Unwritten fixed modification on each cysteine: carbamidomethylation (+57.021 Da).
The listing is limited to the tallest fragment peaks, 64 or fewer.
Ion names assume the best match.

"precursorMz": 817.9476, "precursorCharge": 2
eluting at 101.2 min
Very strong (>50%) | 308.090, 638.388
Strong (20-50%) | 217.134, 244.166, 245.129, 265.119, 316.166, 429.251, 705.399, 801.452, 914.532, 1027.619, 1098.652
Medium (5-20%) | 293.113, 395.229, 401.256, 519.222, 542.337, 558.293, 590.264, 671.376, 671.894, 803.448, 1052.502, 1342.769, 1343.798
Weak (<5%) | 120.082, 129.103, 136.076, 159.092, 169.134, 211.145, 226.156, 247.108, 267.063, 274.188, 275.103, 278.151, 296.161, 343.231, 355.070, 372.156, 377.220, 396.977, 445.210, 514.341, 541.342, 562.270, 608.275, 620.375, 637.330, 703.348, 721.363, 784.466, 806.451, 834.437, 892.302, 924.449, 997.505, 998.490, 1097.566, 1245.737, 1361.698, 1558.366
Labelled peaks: 244.166 y2 +PK | 343.231 y3 +V | 541.342 y5 +PT | 638.388 y6 +P | 801.452 y7 +Y | 914.532 y8 +L | 1027.619 y9 +L | 1098.652 y10 +A | 1245.737 y11 +F | 1342.769 y12 +P | 671.894 y12++ | 293.113 b2 +EY | 608.275 b5 +PFA | 721.363 b6 +L | 834.437 b7 +L | 997.505 b8 +Y | 129.103 y1-H2O | 226.156 y2-H2O | 620.375 y6-H2O | 275.103 b2-H2O | 372.156 b3-H2O | 519.222 b4-H2O | 590.264 b5-H2O | 703.348 b6-H2O | 265.119 a2 | 806.451 a7 | 217.134 internal PF-CO | 245.129 internal PF | 278.151 internal PPT-H2O | 296.161 internal PPT | 316.166 internal PFA | 395.229 internal PPTV | 429.251 internal PFAL | 542.337 internal PFALL | 705.399 internal PFALLY | 120.082 immonium F | 136.076 immonium Y
Proposed peptide: EYPFALLYPPTVPK (prob. 99%)
PTMs: none; Formula: C82H119N15O20; Precursor error: +3.1 ppm; Backbone bonds with an ion: 10 of 13; From protein: phosphoglycerate mutase (2,3-diphosphoglycerate-independent) (8034180, B7Q0R0); Location: 298-311; Residues the ladder does not order: E1-Y2, P10-T11, P13-K14

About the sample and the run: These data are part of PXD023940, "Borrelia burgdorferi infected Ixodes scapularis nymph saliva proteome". The sample: organism: Ixodes scapularis; material: saliva. Digestion of the proteins employed trypsin. Mass spectrometer used: Q Exactive.